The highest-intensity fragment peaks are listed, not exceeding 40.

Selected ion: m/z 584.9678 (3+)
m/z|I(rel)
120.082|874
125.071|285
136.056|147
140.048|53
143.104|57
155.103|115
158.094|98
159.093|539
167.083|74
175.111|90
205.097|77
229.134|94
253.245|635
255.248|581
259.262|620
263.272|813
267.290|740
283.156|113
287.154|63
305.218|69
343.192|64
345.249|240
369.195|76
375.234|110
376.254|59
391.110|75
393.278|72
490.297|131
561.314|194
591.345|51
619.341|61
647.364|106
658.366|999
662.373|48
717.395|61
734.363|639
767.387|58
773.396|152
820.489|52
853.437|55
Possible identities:
  [+304.2071]-ANEDFVDPWTVR (high, 99%)
PTMs: a TMTpro tag on the N-terminus; Molecular formula: C73[13C]7H118N18[15N]2O24; Calculated monoisotopic mass: 1751.8803 Da; Error: +0.7 ppm; Intensity explained: 41%; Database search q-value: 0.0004; Source protein: Tryptophan--tRNA ligase, cytoplasmic (Wars1, A0A8C2MNR7); Protein's organism: Cricetulus griseus
Matched peaks:
120.082 → immonium F
158.094 → y1-NH3+
159.093 → immonium W
375.234 → y3+
376.254 → b1+
490.297 → b2+
561.314 → y4+
591.345 → a3+
619.341 → b3+
658.366 → y5+
734.363 → b4+
773.396 → y6+

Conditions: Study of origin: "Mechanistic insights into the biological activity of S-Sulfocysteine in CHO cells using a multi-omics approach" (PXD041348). The sample derives from Cricetulus griseus. Sample details: run type: fraction series; strain: CHO-K1 GS; material: cells; extract: tryptic peptides, high pH reversed-phase fraction; fraction: fraction 2. Enzymatic digestion was performed using trypsin. Mass spectrometer used: timsTOF Pro.